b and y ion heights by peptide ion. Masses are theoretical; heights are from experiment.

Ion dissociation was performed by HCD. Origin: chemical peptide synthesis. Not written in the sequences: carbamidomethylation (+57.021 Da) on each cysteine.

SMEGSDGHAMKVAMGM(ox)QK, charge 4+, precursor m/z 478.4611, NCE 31
'147.113' '294' y_1 / '219.080' '412' b_2 / '275.171' '118' y_2 / '416.540' '59' y_11^3+ / '422.207' '29' y_3 / '435.547' '177' y_12^3+ / '454.738' '118' y_8^2+ / '473.890' '118' y_13^3+ /
'479.228' '676' y_4 / '502.900' '59' y_14^3+ / '520.258' '59' y_9^2+ / '521.907' '323' y_15^3+ / '555.777' '118' y_10^2+ / '610.269' '706' y_5 / '624.307' '206' y_11^2+ / '652.817' '177' y_12^2+ /
'681.306' '1000' y_6 / '710.331' '147' y_13^2+ / '753.847' '59' y_14^2+ / '780.374' '265' y_7 / '782.357' '294' y_15^2+ / '846.879' '59' y_16^2+ / '908.469' '118' y_8 / '1039.510' '29' y_9

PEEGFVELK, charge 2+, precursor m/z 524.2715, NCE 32
'147.113' '390' y_1 / '227.103' '750' b_2 / '260.197' '560' y_2 / '356.145' '280' b_3 / '389.239' '220' y_3 / '413.167' '80' b_4 / '488.308' '140' y_4 / '560.235' '190' b_5 /
'635.376' '70' y_5 / '659.304' '120' b_6 / '692.398' '400' y_6 / '788.346' '200' b_7 / '821.440' '1000' y_7 / '901.430' '20' b_8 / '950.483' '870' y_8

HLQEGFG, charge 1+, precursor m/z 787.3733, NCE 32
'223.108' '90' y_2 / '251.150' '1000' b_2 / '280.129' '50' y_3 / '379.209' '290' b_3 / '409.172' '50' y_4 / '508.251' '320' b_4 / '537.230' '170' y_5 / '565.273' '170' b_5 /
'650.314' '30' y_6 / '712.341' '200' b_6

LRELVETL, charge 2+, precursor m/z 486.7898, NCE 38
'132.102' '880' y_1 / '233.150' '490' y_2 / '270.192' '140' b_2 / '399.235' '260' b_3 / '421.243' '70' b_7^2+ / '512.319' '700' b_4 / '611.388' '630' b_5 / '740.430' '1000' b_6 /
'841.478' '140' b_7

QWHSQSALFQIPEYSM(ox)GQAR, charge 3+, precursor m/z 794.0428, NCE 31
'175.119' '20' y_1 / '413.186' '70' b_7^2+ / '431.236' '60' y_4 / '452.204' '30' b_3 / '469.728' '130' b_8^2+ / '527.735' '600' y_9^2+ / '543.262' '80' b_9^2+ / '584.277' '30' y_10^2+ /
'607.291' '30' b_10^2+ / '663.833' '20' b_11^2+ / '665.304' '110' y_6 / '667.295' '40' b_5 / '825.364' '200' b_7 / '828.367' '240' y_7 / '938.448' '380' b_8 / '957.409' '90' y_8 /
'1054.462' '1000' y_9 / '1085.516' '150' b_9 / '1167.546' '60' y_10 / '1213.575' '150' b_10 / '1326.659' '90' b_11

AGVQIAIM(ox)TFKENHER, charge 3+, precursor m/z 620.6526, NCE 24
'228.134' '286' b_3 / '356.193' '214' b_4 / '469.277' '143' b_5 / '604.280' '107' y_9^2+ / '660.822' '250' y_10^2+ / '696.340' '964' y_11^2+ / '752.882' '1000' y_12^2+ / '816.912' '786' y_13^2+ /
'866.446' '36' y_14^2+

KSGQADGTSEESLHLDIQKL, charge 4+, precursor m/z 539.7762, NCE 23
'132.102' '40' y_1 / '216.134' '30' b_2 / '236.629' '20' b_5^2+ / '260.197' '70' y_2 / '294.143' '70' b_6^2+ / '322.654' '20' b_7^2+ / '373.177' '70' b_8^2+ / '388.255' '20' y_3 /
'401.214' '110' b_4 / '416.693' '10' b_9^2+ / '433.758' '20' y_7^2+ / '442.242' '20' y_11^3+ / '471.252' '280' y_12^3+ / '472.251' '100' b_5 / '481.215' '20' b_10^2+ / '490.300' '20' y_8^2+ /
'501.340' '40' y_4 / '504.935' '70' y_13^3+ / '523.942' '20' y_14^3+ / '533.816' '150' y_9^2+ / '587.278' '120' b_6 / '598.338' '390' y_10^2+ / '616.366' '30' y_5 / '644.300' '140' b_7 /
'662.859' '430' y_11^2+ / '706.375' '1000' y_12^2+ / '729.451' '30' y_6 / '745.348' '150' b_8 / '756.899' '80' y_13^2+ / '785.410' '160' y_14^2+ / '832.380' '30' b_9 / '842.923' '50' y_15^2+ /
'866.509' '20' y_7 / '961.422' '20' b_10

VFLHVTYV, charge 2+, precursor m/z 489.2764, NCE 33
'118.086' '1000' y_1 / '247.144' '200' b_2 / '281.150' '410' y_2 / '497.287' '820' b_4 / '596.355' '430' b_5 / '697.403' '510' b_6 / '731.409' '110' y_6 / '860.466' '110' b_7

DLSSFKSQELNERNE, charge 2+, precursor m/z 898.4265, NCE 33
'229.118' '530' b_2 / '262.103' '20' y_2 / '316.150' '170' b_3 / '403.182' '70' b_4 / '418.204' '260' y_3 / '547.247' '110' y_4 / '550.251' '40' b_5 / '623.805' '270' y_10^2+ /
'661.290' '230' y_5 / '678.346' '20' b_6 / '697.339' '130' y_11^2+ / '740.855' '120' y_12^2+ / '765.378' '80' b_7 / '767.878' '50' b_13^2+ / '774.374' '270' y_6 / '784.371' '220' y_13^2+ /
'824.900' '50' b_14^2+ / '840.913' '120' y_14^2+ / '893.436' '30' b_8 / '903.417' '230' y_7 / '1022.479' '30' b_9 / '1031.475' '240' y_8 / '1118.507' '1000' y_9 / '1135.563' '10' b_10 /
'1246.602' '340' y_10 / '1393.671' '120' y_11 / '1480.703' '70' y_12 / '1567.735' '70' y_13

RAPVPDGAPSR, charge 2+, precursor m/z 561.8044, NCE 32
'175.119' '158' y_1 / '228.146' '105' b_2 / '424.267' '105' b_4 / '487.262' '1000' y_5 / '636.346' '842' b_6 / '699.342' '158' y_7 / '764.405' '211' b_8 / '895.463' '211' y_9 /
'948.490' '105' b_10 / '966.500' '211' y_10

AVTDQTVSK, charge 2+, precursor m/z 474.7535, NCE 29
'147.113' '40' y_1 / '171.113' '300' b_2 / '234.145' '70' y_2 / '272.160' '30' b_3 / '333.213' '40' y_3 / '389.701' '70' y_7^2+ / '434.261' '40' y_4 / '562.320' '110' y_5 /
'677.346' '140' y_6 / '778.394' '1000' y_7 / '877.463' '10' y_8